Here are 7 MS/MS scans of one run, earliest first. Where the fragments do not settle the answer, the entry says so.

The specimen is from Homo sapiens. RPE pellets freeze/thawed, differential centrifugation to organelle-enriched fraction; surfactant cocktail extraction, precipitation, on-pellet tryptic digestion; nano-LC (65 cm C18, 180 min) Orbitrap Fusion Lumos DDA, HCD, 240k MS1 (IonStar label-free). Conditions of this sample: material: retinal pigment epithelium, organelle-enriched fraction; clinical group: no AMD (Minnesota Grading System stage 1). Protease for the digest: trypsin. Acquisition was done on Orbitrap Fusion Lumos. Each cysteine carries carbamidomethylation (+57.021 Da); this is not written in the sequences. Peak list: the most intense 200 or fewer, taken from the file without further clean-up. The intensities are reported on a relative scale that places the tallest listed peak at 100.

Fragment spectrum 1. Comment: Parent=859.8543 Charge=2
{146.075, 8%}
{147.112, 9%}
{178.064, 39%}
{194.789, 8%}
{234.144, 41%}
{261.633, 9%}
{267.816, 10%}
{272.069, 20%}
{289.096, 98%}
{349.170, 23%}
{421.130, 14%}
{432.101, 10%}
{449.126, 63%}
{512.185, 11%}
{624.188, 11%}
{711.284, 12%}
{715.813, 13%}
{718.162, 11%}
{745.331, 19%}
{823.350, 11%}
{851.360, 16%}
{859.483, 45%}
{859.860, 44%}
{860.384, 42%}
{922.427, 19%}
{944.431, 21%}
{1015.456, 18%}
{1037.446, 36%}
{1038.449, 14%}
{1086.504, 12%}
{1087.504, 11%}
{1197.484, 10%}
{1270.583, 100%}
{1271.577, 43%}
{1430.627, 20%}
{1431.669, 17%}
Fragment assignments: 147.112 (y1 +K) | 234.144 (y2 +S) | 349.170 (y3 +N[+0.9840]) | 745.331 (y6 +HCV) | 944.431 (y8 +AQ) | 1015.456 (y9 +A) | 1086.504 (y10 +A) | 1270.583 (y12 +PS) | 1430.627 (y13 +C) | 715.813 (y13++) | 289.096 (b2 +CQ) | 449.126 (b3 +C) | 272.069 (b2-NH3) | 432.101 (b3-NH3) | 421.130 (a3) | 859.860 (p++) | 1087.504 (y10 M+1) | 1271.577 (y12 M+1)
Best match: CQCPSAAAQHCVN[+0.9840]SK
Confidence: confident, 99%
Matched intensity: 64% | Source protein: Integrin beta-8 (ITGB8, P26012) | Location: 583-597 | Protein's organism: Homo sapiens

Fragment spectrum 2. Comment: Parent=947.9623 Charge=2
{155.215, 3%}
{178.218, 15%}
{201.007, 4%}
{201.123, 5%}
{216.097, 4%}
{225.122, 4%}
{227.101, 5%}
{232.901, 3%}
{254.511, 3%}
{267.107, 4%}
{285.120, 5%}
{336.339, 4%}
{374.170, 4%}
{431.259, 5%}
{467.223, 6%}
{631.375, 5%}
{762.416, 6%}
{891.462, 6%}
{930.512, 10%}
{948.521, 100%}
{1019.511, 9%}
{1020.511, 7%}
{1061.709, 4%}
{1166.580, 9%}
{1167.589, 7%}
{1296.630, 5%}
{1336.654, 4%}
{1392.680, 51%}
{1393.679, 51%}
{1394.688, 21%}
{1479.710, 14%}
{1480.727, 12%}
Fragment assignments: 431.259 (y3 +LE[+14.0157]R) | 631.375 (y5 +SL) | 762.416 (y6 +M) | 891.462 (y7 +E) | 1019.511 (y8 +Q) | 1166.580 (y9 +F) | 1392.680 (y11 +PE) | 1479.710 (y12 +S) | 201.123 (b2 +LS) | 216.097 (int. NT) | 227.101 (int. PE) | 374.170 (int. PEF) | 1020.511 (y8 M+1) | 1167.589 (y9 M+1) | 1393.679 (y11 M+1) | 1394.688 (y11 M+2)
Best match: LSNTSPEFQEMSLLE[+14.0157]R
Confidence: likely, 65%
Lower-ranked matches: LSNTSPEFQEMSLLER[+14.0157] (unlikely, 20%)
Same sequence; the site is what is uncertain.
Source protein: Phosphatidylinositol-3-phosphatase SAC1 (SACM1L, Q9NTJ5) | Location: 146-161 | Protein's organism: Homo sapiens

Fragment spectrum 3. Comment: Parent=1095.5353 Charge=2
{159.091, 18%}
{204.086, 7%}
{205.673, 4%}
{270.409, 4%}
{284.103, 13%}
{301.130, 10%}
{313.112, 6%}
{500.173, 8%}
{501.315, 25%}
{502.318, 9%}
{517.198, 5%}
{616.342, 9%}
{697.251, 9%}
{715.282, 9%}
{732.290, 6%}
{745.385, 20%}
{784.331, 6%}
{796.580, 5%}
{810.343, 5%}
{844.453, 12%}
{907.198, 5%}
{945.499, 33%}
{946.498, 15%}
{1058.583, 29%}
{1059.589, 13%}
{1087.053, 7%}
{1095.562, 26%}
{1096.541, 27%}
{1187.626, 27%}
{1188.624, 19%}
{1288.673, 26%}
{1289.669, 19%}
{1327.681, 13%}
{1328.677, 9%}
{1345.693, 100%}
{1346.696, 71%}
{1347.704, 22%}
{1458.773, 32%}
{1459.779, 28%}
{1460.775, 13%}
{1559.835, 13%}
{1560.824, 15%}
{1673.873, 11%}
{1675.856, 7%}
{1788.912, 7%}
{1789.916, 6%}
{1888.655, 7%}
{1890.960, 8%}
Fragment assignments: 501.315 (y4) | 616.342 (y5 +D) | 745.385 (y6 +E) | 844.453 (y7 +V) | 945.499 (y8 +T) | 1058.583 (y9 +I) | 1187.626 (y10 +E) | 1288.673 (y11 +T) | 1345.693 (y12 +G) | 1458.773 (y13 +L) | 1559.835 (y14 +T) | 1673.873 (y15 +N) | 1788.912 (y16 +D) | 301.130 (b2 +WN) | 517.198 (b4 +TD) | 732.290 (b6 +NT) | 1327.681 (y12-H2O) | 284.103 (b2-NH3) | 500.173 (b4-NH3) | 159.091 (imm(W)) | 502.318 (y4 M+1) | 946.498 (y8 M+1) | 1059.589 (y9 M+1) | 1188.624 (y10 M+1) | 1289.669 (y11 M+1) | 1328.677 (y12-H2O M+1) | 1346.696 (y12 M+1) | 1347.704 (y12 M+2) | 1459.779 (y13 M+1) | 1460.775 (y13 M+2) | 1789.916 (y16 M+1)
Best match: WNTDNTLGTEITVEDQLAR[+14.0157]
Confidence: likely, 80%
Lower-ranked matches: WNTDNTLGTEITVED[+14.0157]QLAR (unlikely, 5%)
Same sequence; the site is what is uncertain.
Source protein: Non-selective voltage-gated ion channel VDAC1 (VDAC1, P21796) | Location: 75-93 | Protein's organism: Homo sapiens

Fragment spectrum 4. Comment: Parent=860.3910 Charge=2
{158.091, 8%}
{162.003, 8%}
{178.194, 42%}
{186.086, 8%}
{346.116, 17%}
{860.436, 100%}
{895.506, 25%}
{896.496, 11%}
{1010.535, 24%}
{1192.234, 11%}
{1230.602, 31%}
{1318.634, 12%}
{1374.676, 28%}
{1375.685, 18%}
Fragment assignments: no ion series assigned
Best match: unknown

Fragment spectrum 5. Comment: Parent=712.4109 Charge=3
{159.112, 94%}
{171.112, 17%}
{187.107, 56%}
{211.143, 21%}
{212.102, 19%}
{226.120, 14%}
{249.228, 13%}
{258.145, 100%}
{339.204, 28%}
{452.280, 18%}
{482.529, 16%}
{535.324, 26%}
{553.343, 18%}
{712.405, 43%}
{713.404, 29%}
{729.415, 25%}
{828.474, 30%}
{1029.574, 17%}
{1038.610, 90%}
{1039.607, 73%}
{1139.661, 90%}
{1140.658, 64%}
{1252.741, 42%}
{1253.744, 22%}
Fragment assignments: 828.474 (y7) | 1038.610 (y9 +PI) | 1139.661 (y10 +T) | 1252.741 (y11 +I) | 187.107 (b2 +SV) | 258.145 (b3 +A) | 339.204 (b4-H2O) | 159.112 (a2) | 171.112 (int. VA) | 211.143 (int. PI) | 226.120 (int. PAG) | 1039.607 (y9 M+1) | 1140.658 (y10 M+1) | 1253.744 (y11 M+1)
Best match: SVAVSTPAGLITPIVFNAHIK
Confidence: probable, 90%
Matched intensity: 77% | Source protein: Dihydrolipoyllysine-residue acetyltransferase component of pyruvate dehydrogenase complex, mitochondrial (DLAT, P10515) | Location: 512-532 | Protein's organism: Homo sapiens

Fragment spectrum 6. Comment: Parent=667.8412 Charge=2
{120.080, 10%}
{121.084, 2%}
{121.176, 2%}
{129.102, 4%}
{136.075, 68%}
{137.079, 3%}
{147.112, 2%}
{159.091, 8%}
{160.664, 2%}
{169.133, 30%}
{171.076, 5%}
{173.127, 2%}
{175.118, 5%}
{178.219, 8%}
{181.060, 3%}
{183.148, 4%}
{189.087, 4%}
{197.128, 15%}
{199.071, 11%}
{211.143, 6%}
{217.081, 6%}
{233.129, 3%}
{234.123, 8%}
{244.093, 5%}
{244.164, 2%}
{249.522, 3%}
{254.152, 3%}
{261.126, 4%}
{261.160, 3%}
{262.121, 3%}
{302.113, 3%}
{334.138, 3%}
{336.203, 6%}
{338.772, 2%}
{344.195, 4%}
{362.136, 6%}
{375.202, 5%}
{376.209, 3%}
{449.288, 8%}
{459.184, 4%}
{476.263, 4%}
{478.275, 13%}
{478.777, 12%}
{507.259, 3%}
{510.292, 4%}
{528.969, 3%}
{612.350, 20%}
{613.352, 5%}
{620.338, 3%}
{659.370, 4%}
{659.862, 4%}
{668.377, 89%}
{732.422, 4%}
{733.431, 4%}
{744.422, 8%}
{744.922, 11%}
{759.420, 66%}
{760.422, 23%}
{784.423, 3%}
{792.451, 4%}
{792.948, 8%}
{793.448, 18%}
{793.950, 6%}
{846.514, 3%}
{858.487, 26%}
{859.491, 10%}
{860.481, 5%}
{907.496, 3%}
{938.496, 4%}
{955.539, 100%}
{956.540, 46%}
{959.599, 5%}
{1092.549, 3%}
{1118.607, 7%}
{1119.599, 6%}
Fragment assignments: 336.203 (y2 +FR[+14.0157]) | 449.288 (y3 +L) | 612.350 (y4 +Y) | 759.420 (y5 +F) | 858.487 (y6 +V) | 955.539 (y7 +P) | 478.275 (y7++) | 1118.607 (y8 +Y) | 217.081 (b2 +ES) | 199.071 (b2-H2O) | 362.136 (b3-H2O) | 459.184 (b4-H2O) | 189.087 (a2) | 169.133 (int. PV-CO) | 197.128 (int. PV) | 233.129 (int. YP-CO) | 261.126 (int. YP) | 261.160 (int. LF) | 344.195 (int. PVF) | 507.259 (int. YPVF) | 120.080 (imm(F)) | 136.075 (imm(Y)) | 121.084 (imm(F) M+1) | 137.079 (imm(Y) M+1) | 478.777 (y7++ M+1) | 613.352 (y4 M+1) | 760.422 (y5 M+1) | 859.491 (y6 M+1) | 956.540 (y7 M+1)
Best match: ESYPVFYLFR[+14.0157]
Confidence: possible, 55%

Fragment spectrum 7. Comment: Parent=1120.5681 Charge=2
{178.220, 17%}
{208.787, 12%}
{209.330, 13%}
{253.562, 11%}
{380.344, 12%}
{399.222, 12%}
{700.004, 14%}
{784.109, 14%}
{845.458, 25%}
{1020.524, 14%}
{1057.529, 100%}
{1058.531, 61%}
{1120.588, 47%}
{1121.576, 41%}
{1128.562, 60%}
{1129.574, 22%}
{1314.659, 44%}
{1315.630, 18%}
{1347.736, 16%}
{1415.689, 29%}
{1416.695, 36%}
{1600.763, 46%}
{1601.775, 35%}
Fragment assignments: 845.458 (y6) | 1057.529 (y8 +PD) | 1128.562 (y9 +A) | 1314.659 (y10 +W) | 1415.689 (y11 +T) | 1600.763 (y13 +GQ) | 399.222 (b4) | 1058.531 (y8 M+1) | 1129.574 (y9 M+1) | 1416.695 (y11 M+1) | 1601.775 (y13 M+1)
Best match: LVEGLQGQTWAPDWVE[+14.0157]ELR
Confidence: unlikely, 15%
Lower-ranked matches: LVEGLQGQTWAPDWVEE[+14.0157]LR (unlikely, 15%); LVEGLQGQTWAPDWVEELR[+14.0157] (unlikely, 5%)
Same sequence; the site is what is uncertain.